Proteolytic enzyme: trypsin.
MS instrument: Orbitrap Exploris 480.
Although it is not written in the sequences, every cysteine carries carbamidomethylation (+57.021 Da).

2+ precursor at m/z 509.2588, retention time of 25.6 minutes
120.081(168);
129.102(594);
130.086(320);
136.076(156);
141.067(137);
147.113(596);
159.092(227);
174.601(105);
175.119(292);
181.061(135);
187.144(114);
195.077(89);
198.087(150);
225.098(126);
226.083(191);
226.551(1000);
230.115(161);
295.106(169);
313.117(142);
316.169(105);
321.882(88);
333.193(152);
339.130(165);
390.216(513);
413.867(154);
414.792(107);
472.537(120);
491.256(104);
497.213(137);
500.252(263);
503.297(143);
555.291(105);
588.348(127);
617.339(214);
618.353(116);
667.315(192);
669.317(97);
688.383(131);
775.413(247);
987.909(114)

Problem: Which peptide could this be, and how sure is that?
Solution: QNSANIGWK - 0.99

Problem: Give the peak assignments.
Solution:
y1	147.113
y1-H2O	129.102
y3	390.216
y1-NH3	130.086
precursor-H2O++	500.252
y7	775.413
Imm-W	159.092
y5	617.339
b7-H2O	667.315
b2-NH3	226.083
y2	333.193
y4	503.297
b3-NH3	313.117
b5-H2O	497.213
y6	688.383
b2-H2O	225.098
y2-NH3	316.169

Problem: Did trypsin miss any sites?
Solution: Zero.